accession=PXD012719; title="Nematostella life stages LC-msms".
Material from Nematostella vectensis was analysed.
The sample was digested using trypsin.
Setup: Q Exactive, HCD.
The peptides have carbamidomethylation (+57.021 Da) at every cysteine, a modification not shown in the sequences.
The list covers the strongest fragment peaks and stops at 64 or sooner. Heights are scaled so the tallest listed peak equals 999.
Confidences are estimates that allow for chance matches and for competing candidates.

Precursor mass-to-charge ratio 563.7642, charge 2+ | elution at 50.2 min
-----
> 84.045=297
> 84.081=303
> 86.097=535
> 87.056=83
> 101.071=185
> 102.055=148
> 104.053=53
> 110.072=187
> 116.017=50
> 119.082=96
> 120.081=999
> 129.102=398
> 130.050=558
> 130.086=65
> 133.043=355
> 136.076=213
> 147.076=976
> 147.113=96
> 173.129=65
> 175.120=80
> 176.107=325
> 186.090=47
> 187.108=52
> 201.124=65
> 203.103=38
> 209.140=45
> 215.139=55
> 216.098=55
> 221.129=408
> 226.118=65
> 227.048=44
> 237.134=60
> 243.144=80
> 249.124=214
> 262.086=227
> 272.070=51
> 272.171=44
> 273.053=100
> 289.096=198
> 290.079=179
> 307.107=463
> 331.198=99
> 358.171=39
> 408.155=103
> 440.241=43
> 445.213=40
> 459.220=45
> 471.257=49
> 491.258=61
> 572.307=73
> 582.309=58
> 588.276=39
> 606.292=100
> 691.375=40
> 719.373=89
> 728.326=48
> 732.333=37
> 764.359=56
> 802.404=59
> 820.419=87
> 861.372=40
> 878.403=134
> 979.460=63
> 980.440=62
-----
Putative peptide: FTNKDITCQ (prob. 0.99)
Mods: only the fixed ones
Elemental formula: C47H75N13O17S
Monoisotopic mass: 1125.5125 Da
Precursor mass error: +1.2 ppm
Bonds covered: 7 of 8
Protein: Large ribosomal subunit protein uL18 (NEMVEDRAFT_v1g236834, A7S1I9)
Protein positions: 55-63
Peptide ends: one end was not made by the enzyme
Order not fixed by the main ion series: F1-T2
Marked peaks:
-----
> 84.045=297 imm Q-NH3
> 84.081=303 imm K-NH3
> 86.097=535 imm L/I
> 87.056=83 imm N
> 101.071=185 imm Q
> 102.055=148 unknown
> 104.053=53 unknown
> 110.072=187 unknown
> 116.017=50 unknown
> 119.082=96 unknown
> 120.081=999 imm F
> 129.102=398 unknown
> 130.050=558 y1-NH3+
> 130.086=65 unknown
> 133.043=355 imm C(cam)
> 136.076=213 unknown
> 147.076=976 y1+
> 147.113=96 unknown
> 173.129=65 unknown
> 175.120=80 unknown
> 176.107=325 unknown
> 186.090=47 unknown
> 187.108=52 unknown
> 201.124=65 unknown
> 203.103=38 unknown
> 209.140=45 unknown
> 215.139=55 int. IT
> 216.098=55 int. TN
> 221.129=408 a2+
> 226.118=65 unknown
> 227.048=44 unknown
> 237.134=60 unknown
> 243.144=80 int. NK
> 249.124=214 b2+
> 262.086=227 int. TC
> 272.070=51 unknown
> 272.171=44 unknown
> 273.053=100 unknown
> 289.096=198 y2-H2O+
> 290.079=179 y2-NH3+
> 307.107=463 y2+
> 331.198=99 unknown
> 358.171=39 int. NKD
> 408.155=103 y3+
> 440.241=43 unknown
> 445.213=40 unknown
> 459.220=45 int. TNKD
> 471.257=49 int. NKDI
> 491.258=61 b4+
> 572.307=73 unknown
> 582.309=58 unknown
> 588.276=39 b5-H2O+
> 606.292=100 b5+
> 691.375=40 a6+
> 719.373=89 b6+
> 728.326=48 unknown
> 732.333=37 unknown
> 764.359=56 y6+
> 802.404=59 b7-H2O+
> 820.419=87 b7+
> 861.372=40 y7-NH3+
> 878.403=134 y7+
> 979.460=63 unknown
> 980.440=62 unknown
-----